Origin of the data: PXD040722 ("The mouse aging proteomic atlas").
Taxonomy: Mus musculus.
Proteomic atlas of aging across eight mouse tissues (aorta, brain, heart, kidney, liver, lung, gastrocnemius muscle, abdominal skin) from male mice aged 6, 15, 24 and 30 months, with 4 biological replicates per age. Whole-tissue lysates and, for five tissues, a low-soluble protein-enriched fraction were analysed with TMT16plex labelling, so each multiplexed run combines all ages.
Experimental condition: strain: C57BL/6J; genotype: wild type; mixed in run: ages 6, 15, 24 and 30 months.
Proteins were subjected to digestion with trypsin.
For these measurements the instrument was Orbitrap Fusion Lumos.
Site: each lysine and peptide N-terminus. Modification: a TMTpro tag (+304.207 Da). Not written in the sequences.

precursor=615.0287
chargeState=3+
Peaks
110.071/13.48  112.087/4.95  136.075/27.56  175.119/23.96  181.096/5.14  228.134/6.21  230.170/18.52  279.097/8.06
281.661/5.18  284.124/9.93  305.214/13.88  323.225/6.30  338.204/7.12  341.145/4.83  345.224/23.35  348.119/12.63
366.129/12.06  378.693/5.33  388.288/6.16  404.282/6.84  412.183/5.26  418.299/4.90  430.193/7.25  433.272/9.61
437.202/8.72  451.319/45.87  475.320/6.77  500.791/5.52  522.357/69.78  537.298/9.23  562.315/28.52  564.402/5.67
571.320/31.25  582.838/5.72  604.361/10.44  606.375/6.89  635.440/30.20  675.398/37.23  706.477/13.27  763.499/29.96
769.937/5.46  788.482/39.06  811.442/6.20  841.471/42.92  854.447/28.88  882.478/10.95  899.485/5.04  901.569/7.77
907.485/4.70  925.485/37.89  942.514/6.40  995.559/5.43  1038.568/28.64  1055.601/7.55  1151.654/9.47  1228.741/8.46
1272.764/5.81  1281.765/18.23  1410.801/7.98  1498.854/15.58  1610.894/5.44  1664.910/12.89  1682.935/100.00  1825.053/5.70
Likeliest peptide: QELLLAGSRPELGR
Reliability: high
Modifications: only the fixed ones
Calculated mass: 1842.0648 Da
From protein: Laforin (Epm2a, Q9WUA5)
Peak identities: imm(R-17) at 112.087, y1 at 175.119, tag ion at 305.214, y3 at 345.224, b1 at 433.272, b2 at 562.315, y5 at 571.320, b3 at 675.398, b4 at 788.482, y8-17 at 854.447, b5 at 901.569, y9-17 at 925.485, y9 at 942.514, y10-17 at 1038.568, y10 at 1055.601, y11-17 at 1151.654, b9 at 1272.764, y12 at 1281.765, y13 at 1410.801, b11 at 1498.854